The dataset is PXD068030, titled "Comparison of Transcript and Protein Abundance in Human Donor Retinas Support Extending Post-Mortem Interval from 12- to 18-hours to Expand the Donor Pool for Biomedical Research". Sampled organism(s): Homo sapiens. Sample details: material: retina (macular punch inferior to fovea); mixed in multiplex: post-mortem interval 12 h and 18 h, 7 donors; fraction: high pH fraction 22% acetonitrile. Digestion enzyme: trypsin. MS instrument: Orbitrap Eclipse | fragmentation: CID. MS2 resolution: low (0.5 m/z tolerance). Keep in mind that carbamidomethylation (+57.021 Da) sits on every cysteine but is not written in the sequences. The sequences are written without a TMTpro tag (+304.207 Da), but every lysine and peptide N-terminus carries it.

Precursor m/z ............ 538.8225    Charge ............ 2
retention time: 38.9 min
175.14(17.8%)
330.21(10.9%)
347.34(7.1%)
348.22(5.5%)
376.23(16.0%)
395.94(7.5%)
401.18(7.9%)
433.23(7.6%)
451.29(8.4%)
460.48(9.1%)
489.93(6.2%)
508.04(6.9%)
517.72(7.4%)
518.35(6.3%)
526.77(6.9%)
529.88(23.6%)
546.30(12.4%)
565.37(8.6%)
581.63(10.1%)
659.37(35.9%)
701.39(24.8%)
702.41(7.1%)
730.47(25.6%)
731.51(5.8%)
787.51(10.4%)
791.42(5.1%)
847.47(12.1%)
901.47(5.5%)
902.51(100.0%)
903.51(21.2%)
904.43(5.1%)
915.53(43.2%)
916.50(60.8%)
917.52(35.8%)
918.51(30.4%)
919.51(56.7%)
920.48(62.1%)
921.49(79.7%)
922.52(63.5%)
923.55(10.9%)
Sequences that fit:
1. AGLLAGDR, probability 99%
Modifications: only the fixed ones | Molecular formula: C40[13C]7H82N12[15N]2O14 | Matched intensity: 38% | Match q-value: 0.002 | From protein: Na(+)/H(+) exchange regulatory cofactor NHE-RF1 (NHERF1, O14745) | Observed mass: 1075.630 Da
Peak labels: 175.14 = y1, 347.34 = y3, 701.39 = y7, 376.23 = b1, 433.23 = b2, 546.30 = b3, 659.37 = b4, 730.47 = b5, 787.51 = b6, 902.51 = b7, 330.21 = y3-NH3, 401.18 = y4-NH3, 518.35 = a3, 529.88 = prec-H2O^2, 702.41 = y7 13C, 731.51 = b5 13C, 903.51 = b7 13C